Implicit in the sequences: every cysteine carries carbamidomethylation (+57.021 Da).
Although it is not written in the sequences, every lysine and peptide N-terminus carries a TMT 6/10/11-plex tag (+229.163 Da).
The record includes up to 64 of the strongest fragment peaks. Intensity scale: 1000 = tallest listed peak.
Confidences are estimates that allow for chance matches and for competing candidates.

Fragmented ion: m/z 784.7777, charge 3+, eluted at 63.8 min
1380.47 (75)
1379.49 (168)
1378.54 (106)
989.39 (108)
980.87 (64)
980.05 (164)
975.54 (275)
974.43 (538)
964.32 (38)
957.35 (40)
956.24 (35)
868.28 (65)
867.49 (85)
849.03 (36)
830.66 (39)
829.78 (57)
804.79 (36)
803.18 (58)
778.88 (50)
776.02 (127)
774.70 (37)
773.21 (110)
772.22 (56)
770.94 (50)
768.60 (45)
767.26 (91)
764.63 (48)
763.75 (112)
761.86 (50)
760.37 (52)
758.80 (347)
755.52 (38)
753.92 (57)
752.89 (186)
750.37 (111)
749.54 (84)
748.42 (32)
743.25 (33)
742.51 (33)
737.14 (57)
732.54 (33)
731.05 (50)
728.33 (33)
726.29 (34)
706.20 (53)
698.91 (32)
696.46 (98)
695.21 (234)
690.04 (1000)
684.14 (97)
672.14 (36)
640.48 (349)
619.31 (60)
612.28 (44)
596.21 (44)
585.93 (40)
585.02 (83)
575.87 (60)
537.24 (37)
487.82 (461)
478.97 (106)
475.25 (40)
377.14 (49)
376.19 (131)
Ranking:
#1 GPIVVPTAGEEVPGNSGSVK, high
Mods: only the fixed ones | Formula: C98[13C]8H176N24[15N]2O33 | Backbone bonds with an ion: 10 of 19 | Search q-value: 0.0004 | Source protein: Cytosolic carboxypeptidase 1 (Agtpbp1, Q641K1) | Neutral mass: 2351.311 Da | Order not shown by the fragments: G1-V4, V5-A8, G9-E10, P13-G14, G17-S18
Labelled peaks: 690.04 is b12++, 974.43 is y8+, 487.82 is y8++, 640.48 is b11++, 975.54 is y8+ isotope, 695.21 is b5+ or y12++, 980.05 is b19-H2O++, 376.19 is y1+, 989.39 is b19++, 1378.54 is b12+, 767.26 is b14++, 867.49 is b16++, 575.87 is b10++, 619.31 is y4+, 706.20 is y5+, 596.21 is b4+, 475.25 is y2+, 957.35 is y8-NH3+, 964.32 is b8+, 537.24 is y9++

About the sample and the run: Biological source: Mus musculus. Cleaved with trypsin. The fragments were produced by CID. Fragment m/z values are accurate only to about 0.5.